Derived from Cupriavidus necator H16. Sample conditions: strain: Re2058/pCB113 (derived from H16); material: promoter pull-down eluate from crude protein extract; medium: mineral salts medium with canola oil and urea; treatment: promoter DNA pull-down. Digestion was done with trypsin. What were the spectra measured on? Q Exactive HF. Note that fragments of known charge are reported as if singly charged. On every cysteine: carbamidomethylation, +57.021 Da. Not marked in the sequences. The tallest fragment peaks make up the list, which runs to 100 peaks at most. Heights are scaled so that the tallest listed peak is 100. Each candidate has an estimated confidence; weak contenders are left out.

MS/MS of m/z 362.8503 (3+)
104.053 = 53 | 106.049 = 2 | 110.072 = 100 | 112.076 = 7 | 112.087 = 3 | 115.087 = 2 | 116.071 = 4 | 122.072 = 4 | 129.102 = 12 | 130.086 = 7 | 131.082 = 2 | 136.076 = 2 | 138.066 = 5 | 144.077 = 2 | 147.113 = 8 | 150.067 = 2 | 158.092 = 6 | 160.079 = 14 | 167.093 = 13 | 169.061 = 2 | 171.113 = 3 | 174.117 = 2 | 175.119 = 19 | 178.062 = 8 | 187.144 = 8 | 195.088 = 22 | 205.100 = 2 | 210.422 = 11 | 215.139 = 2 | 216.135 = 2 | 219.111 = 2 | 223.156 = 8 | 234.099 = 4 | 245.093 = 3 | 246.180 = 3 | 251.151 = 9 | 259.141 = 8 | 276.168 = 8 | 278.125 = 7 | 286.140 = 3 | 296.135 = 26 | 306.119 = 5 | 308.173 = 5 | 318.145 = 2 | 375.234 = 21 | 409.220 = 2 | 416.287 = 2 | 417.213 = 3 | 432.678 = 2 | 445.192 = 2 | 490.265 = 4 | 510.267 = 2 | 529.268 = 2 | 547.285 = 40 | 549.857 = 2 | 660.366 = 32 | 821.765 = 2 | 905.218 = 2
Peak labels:
  175.119 y1
  276.168 y2
  375.234 y3
  490.265 y4
  547.285 y5
  660.366 y6
  158.092 y1-NH3
  259.141 y2-NH3
  529.268 y5-H2O
  205.100 a2
  167.093 internal-GH-CO
  171.113 internal-LG
  195.088 internal-GH
  223.156 internal-HL-CO
  251.151 internal-HL
  278.125 internal-TGH-H2O
  286.140 internal-LGD
  296.135 internal-TGH
  308.173 internal-GHL
  409.220 internal-TGHL
  104.053 imm(M)
  110.072 imm(H)
  112.087 imm(R-NH3)
Interpretation: MTGHLGDVTR (very high, 99%)
PTMs: none; Calculated mass: 1085.5288 Da; Matched intensity: 73%; Backbone bonds with an ion: 6 of 9; Protein: Large ribosomal subunit protein uL3 (rplC, Q0K619); Position in protein: 164-173; Residues the ladder does not order: M1-H4